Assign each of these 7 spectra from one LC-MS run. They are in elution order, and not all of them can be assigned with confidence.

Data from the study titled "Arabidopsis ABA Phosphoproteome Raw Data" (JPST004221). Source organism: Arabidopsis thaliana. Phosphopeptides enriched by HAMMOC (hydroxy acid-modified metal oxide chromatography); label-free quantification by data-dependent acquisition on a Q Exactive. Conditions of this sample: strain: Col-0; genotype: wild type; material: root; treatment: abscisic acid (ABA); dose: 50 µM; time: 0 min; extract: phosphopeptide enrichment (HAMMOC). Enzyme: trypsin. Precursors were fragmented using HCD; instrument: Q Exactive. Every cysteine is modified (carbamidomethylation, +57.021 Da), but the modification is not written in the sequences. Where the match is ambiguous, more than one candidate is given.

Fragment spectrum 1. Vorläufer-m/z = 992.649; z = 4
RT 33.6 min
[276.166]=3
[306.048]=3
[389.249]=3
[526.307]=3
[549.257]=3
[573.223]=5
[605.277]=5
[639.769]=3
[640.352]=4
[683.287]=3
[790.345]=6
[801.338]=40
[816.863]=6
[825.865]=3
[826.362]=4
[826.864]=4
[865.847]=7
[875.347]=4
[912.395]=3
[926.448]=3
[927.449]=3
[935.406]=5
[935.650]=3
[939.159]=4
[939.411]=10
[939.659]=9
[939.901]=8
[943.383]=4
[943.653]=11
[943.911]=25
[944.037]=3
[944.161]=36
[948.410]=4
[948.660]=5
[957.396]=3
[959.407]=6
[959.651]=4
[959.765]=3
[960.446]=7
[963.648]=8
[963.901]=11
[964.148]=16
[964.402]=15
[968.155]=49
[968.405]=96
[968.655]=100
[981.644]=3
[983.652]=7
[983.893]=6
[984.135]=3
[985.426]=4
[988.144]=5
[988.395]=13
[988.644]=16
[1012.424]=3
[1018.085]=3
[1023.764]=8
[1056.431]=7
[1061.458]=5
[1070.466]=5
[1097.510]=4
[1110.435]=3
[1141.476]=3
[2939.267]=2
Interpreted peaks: 276.166 y2, 389.249 y3, 526.307 y4, 549.257 y12²⁺, 573.223 b5, 639.769 b11²⁺, 640.352 y5, 683.287 b12²⁺, 801.338 b7, 825.865 y19-H3PO4²⁺, 826.362 y19-H3PO4²⁺ isotope, 826.864 y19-H3PO4²⁺ 2nd isotope, 865.847 y19-H2O²⁺, 912.395 b17²⁺, 926.448 y9, 927.449 y9 isotope, 968.155 precursor-H3PO4⁴⁺, 968.405 precursor-H3PO4⁴⁺ isotope, 968.655 precursor-H3PO4⁴⁺ 2nd isotope, 988.144 precursor-H2O⁴⁺, 988.395 precursor-NH3⁴⁺, 988.644 precursor-NH3⁴⁺ isotope, 1012.424 b9, 1056.431 y32³⁺, 1061.458 b20-H3PO4²⁺, 1097.510 y12, 1110.435 b20²⁺, 1141.476 b10
Sequence: DRDADIDPNEHSSAGKDQST[+79.9663]PGSGGES[+79.9663]GGGGGGDNHITR
Reliability: 0.20
Alternative assignments: DRDADIDPNEHSSAGKDQST[+79.9663]PGS[+79.9663]GGESGGGGGGDNHITR, 0.15; DRDADIDPNEHSSAGKDQSTPGS[+79.9663]GGES[+79.9663]GGGGGGDNHITR, 0.15; DRDADIDPNEHSSAGKDQS[+79.9663]TPGSGGES[+79.9663]GGGGGGDNHITR, 0.15; none of these, 0.35
The doubt is over which residue is modified.

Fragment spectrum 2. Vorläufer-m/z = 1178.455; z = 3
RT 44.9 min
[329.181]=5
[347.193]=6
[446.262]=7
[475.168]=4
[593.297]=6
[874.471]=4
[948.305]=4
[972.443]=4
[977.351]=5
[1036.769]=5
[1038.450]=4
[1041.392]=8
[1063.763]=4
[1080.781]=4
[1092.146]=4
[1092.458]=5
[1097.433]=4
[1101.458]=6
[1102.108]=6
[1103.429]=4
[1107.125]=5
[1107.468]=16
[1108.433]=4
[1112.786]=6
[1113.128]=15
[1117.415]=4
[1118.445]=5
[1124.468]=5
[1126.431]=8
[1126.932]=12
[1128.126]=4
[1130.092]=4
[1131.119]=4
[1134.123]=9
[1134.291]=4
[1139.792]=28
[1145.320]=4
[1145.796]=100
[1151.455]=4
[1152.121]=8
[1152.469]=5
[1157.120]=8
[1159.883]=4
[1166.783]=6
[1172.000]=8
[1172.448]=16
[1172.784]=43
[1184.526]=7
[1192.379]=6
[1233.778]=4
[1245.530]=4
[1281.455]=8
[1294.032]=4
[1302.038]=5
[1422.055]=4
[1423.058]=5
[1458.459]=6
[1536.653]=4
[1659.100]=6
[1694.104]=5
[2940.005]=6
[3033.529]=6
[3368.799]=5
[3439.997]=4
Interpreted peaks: 329.181 y3-H2O, 347.193 y3, 446.262 y4, 475.168 b4, 593.297 y5, 874.471 y8-H3PO4, 948.305 b8, 972.443 y8, 977.351 b16²⁺, 1038.450 y17²⁺, 1041.392 b17²⁺, 1126.431 b19-H3PO4²⁺, 1126.932 b19-H3PO4²⁺ isotope, 1145.796 precursor-H3PO4³⁺, 1157.120 precursor-CH4SO³⁺, 1172.448 precursor-H2O³⁺, 1172.784 precursor-NH3³⁺, 1184.526 y10, 1192.379 b10, 1281.455 b21²⁺, 1302.038 y22-H3PO4²⁺, 1422.055 b24-H3PO4²⁺, 1458.459 b12, 1694.104 b28²⁺
Sequence: TEEDENDDEDHEHKDDKTS[+79.9663]PDS[+79.9663]IVM[+15.9949]VEAK
Reliability: 0.80
Alternative assignments: TEEDENDDEDHEHKDDKT[+79.9663]SPDS[+79.9663]IVM[+15.9949]VEAK, 0.10
The doubt is over which residue is modified.

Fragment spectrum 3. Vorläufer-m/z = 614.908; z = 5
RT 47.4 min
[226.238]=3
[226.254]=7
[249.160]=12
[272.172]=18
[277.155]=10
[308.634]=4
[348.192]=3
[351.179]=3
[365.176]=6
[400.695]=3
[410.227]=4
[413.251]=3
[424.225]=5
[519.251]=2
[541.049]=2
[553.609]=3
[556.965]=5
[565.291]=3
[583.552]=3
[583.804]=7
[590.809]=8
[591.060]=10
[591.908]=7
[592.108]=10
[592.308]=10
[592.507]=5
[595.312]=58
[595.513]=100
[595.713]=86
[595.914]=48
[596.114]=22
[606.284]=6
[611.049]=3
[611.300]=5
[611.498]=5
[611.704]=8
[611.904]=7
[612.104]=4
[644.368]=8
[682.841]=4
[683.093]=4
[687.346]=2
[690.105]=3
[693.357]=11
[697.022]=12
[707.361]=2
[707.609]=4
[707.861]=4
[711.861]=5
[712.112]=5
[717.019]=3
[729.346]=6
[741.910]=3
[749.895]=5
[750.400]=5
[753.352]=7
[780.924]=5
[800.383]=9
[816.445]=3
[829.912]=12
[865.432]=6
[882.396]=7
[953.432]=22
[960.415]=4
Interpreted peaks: 413.251 y8²⁺, 424.225 b7²⁺, 595.312 precursor-H3PO4⁵⁺, 595.513 precursor-H3PO4⁵⁺ isotope, 595.713 precursor-H3PO4⁵⁺ 2nd isotope, 595.914 precursor-H3PO4⁵⁺ 3rd isotope, 611.300 precursor-H2O⁵⁺, 611.498 precursor-NH3⁵⁺, 611.704 precursor-NH3⁵⁺ isotope, 611.904 precursor-NH3⁵⁺ 2nd isotope, 612.104 precursor-NH3⁵⁺ 3rd isotope, 693.357 b6-NH3, 741.910 y14-H3PO4²⁺
Sequence: KVQEQPHVEQESAFSTRPS[+79.9663]PARPVSAK
Reliability: 0.30
Alternative assignments: KVQEQPHVEQESAFS[+79.9663]TRPSPARPVSAK, 0.15; KVQEQPHVEQESAFSTRPSPARPVS[+79.9663]AK, 0.05; KVQEQPHVEQESAFST[+79.9663]RPSPARPVSAK, 0.05; none of these, 0.45
The doubt is over which residue is modified.

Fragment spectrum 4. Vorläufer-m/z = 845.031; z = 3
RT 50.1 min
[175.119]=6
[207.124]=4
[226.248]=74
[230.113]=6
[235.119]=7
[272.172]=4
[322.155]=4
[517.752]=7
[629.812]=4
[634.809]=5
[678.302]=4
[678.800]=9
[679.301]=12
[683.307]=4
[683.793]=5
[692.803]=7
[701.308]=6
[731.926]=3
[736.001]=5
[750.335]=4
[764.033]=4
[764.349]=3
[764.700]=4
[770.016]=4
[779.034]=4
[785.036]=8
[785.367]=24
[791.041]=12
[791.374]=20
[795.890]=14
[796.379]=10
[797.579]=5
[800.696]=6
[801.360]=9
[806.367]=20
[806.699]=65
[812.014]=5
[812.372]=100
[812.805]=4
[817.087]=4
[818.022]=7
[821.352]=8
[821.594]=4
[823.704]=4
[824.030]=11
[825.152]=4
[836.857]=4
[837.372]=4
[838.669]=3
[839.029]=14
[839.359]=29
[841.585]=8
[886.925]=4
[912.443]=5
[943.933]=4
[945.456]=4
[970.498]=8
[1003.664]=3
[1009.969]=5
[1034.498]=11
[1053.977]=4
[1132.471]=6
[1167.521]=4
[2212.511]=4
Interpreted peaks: 175.119 y1, 230.113 b2, 322.155 y2, 517.752 y10-H3PO4²⁺, 634.809 y12-H3PO4²⁺, 683.793 y12²⁺, 692.803 b12-NH3²⁺, 701.308 b12²⁺, 750.335 y7-NH3, 812.372 precursor-H3PO4³⁺, 823.704 precursor-CH4SO³⁺, 839.029 precursor-H2O³⁺, 839.359 precursor-NH3³⁺, 943.933 y17-H3PO4²⁺, 1034.498 y10-H3PO4, 1132.471 y10
Sequence: QTTSMDKDM[+15.9949]IPHPTS[+79.9663]GSTLSM[+15.9949]R
Reliability: 0.55
Alternative assignments: QTTSM[+15.9949]DKDMIPHPTSGS[+79.9663]TLSM[+15.9949]R, 0.10; QTTSM[+15.9949]DKDMIPHPTS[+79.9663]GSTLSM[+15.9949]R, 0.10; QTTSM[+15.9949]DKDMIPHPTSGSTLS[+79.9663]M[+15.9949]R, 0.10; none of these, 0.15
The doubt is over which residue is modified.

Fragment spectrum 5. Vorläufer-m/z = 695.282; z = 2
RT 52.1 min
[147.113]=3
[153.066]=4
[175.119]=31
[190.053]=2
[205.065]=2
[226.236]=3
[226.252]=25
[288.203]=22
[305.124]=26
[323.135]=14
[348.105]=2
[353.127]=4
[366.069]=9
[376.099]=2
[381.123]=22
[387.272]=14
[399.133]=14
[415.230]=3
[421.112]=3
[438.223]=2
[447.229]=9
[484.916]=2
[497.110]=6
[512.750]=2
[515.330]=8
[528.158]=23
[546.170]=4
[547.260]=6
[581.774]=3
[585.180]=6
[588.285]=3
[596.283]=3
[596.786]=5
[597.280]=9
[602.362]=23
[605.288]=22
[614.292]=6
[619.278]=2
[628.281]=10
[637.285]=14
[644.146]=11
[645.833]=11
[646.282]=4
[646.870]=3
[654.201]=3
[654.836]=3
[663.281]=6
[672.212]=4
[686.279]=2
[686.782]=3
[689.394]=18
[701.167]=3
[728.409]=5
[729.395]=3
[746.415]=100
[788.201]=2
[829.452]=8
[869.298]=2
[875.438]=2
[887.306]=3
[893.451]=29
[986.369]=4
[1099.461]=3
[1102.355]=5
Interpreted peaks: 175.119 y1, 205.065 internal M[+15.9949]G, 288.203 y2, 366.069 b3, 387.272 y3, 399.133 b4-H3PO4, 415.230 y8-CH4SO²⁺, 438.223 y8-H2O²⁺, 447.229 y8²⁺, 497.110 b4, 512.750 y9²⁺, 515.330 y4, 546.170 b5-H3PO4, 547.260 y10-H3PO4²⁺, 602.362 y5, 644.146 b5, 663.281 precursor-CH4SO²⁺, 686.279 precursor-H2O²⁺, 686.782 precursor-H2O²⁺ isotope, 689.394 y6, 701.167 b6, 728.409 y7-H2O, 729.395 y7-NH3, 746.415 y7, 788.201 b7, 829.452 y8-CH4SO, 875.438 y8-H2O, 893.451 y8, 1102.355 b10
Sequence: [-17.0265]-QSS[+79.9663]MM[+15.9949]GSSQVIR
Reliability: 0.75
Alternative assignments: [-17.0265]-QS[+79.9663]SMM[+15.9949]GSSQVIR, 0.25
The doubt is over which residue is modified.

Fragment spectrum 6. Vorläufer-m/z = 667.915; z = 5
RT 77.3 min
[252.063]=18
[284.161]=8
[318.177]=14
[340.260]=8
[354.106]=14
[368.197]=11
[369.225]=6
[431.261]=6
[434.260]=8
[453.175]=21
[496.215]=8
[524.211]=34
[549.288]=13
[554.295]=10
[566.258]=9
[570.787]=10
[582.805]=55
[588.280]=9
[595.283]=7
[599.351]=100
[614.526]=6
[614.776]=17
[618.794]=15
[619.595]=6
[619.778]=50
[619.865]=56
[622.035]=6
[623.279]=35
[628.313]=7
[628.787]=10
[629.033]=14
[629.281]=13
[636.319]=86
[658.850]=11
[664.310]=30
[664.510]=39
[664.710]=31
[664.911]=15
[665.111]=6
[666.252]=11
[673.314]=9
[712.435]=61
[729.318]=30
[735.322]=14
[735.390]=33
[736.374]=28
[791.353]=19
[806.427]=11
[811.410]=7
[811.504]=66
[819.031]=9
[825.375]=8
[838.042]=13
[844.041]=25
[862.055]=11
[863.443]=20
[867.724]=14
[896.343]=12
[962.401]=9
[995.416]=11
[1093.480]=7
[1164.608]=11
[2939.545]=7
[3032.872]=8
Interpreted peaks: 368.197 y7²⁺, 434.260 y4, 549.288 y5, 619.595 b17³⁺, 636.319 y6, 664.310 precursor-H2O⁵⁺, 664.510 precursor-NH3⁵⁺, 664.710 precursor-NH3⁵⁺ isotope, 664.911 precursor-NH3⁵⁺ 2nd isotope, 665.111 precursor-NH3⁵⁺ 3rd isotope, 673.314 b7-H3PO4, 735.322 b20³⁺, 735.390 y7, 791.353 b22³⁺, 806.427 y8, 844.041 b24³⁺, 863.443 y9, 867.724 b25³⁺, 1093.480 b20-H2O²⁺
Sequence: KTDGSTT[+79.9663]PAYAHGQHHSIFSPATGAVSDSSLK
Reliability: 0.25
Alternative assignments: KTDGS[+79.9663]TTPAYAHGQHHSIFSPATGAVSDSSLK, 0.20; KTDGSTTPAY[+79.9663]AHGQHHSIFSPATGAVSDSSLK, 0.15; KTDGSTTPAYAHGQHHSIFS[+79.9663]PATGAVSDSSLK, 0.10; none of these, 0.30
The doubt is over which residue is modified.

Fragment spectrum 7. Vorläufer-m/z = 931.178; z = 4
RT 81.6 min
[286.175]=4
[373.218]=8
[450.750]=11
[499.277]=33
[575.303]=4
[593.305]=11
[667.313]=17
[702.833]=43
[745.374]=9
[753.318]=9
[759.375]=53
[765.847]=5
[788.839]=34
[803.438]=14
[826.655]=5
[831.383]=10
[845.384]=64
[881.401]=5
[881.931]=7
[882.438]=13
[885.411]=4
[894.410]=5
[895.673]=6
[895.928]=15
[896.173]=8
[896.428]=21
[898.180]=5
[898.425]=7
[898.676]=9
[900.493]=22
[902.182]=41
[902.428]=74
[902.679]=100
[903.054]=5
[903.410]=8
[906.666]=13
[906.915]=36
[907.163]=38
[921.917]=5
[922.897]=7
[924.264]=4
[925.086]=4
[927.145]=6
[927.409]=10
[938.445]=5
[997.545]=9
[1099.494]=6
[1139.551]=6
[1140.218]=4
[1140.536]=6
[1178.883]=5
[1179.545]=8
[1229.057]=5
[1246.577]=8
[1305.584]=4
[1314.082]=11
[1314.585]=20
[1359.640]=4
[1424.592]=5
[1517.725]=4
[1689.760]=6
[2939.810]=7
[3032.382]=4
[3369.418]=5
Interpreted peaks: 373.218 y3, 450.750 y8²⁺, 499.277 y9²⁺, 593.305 y5, 803.438 y7, 900.493 y8, 997.545 y9, 1140.218 y31³⁺, 1140.536 y21-H2O²⁺, 1229.057 b22²⁺, 1314.082 b24-H3PO4²⁺, 1314.585 b24-H3PO4²⁺ isotope, 1424.592 b12
Sequence: [+42.0106]-M[+15.9949]NPSEQNHLSVEKPSQTSSGPYTS[+79.9663]PPPIGYPTR
Reliability: 0.30
Alternative assignments: [+42.0106]-M[+15.9949]NPSEQNHLSVEKPSQTSSGPY[+79.9663]TSPPPIGYPTR, 0.30; [+42.0106]-M[+15.9949]NPS[+79.9663]EQNHLSVEKPSQTSSGPYTSPPPIGYPTR, 0.10; [+42.0106]-M[+15.9949]NPSEQNHLSVEKPSQTSSGPYT[+79.9663]SPPPIGYPTR, 0.05; none of these, 0.25
The doubt is over which residue is modified.